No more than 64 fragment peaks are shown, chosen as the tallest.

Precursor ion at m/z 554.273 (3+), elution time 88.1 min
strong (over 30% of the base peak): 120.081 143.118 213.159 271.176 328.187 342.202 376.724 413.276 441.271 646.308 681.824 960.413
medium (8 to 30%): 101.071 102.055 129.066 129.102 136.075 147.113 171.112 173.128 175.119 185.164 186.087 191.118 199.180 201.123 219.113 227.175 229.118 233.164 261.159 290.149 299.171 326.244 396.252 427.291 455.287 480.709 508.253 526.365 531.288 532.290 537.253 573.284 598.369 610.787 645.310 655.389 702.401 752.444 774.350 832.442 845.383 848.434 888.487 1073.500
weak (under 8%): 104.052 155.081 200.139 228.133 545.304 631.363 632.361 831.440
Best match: AGGIAAFIDAEHAFDR (very strong, 99%)
Monoisotopic mass: 1659.8005 Da
Matched intensity: 36%
Cleavages seen: 14 of 15
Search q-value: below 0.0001
Residues the ladder does not order: A1-G2
Labelled peaks: 101.07 a2+; 102.06 imm E; 120.08 imm F; 129.07 b2+; 175.12 y1+; 186.09 b3+; 219.11 y3++; 228.13 int GGI; 271.18 a4+; 290.15 y2+; 299.17 b4+; 480.71 y8++; 508.25 y4+; 537.25 y9++; 610.79 y10++; 645.31 y5+; 646.31 y11++; 681.82 y12++; 774.35 y6+; 845.38 y7+; 960.41 y8+; 1073.50 y9+

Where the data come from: The peptides come from proteins digested with trypsin. Note that the data were acquired on Orbitrap Exploris 480 with HCD fragmentation.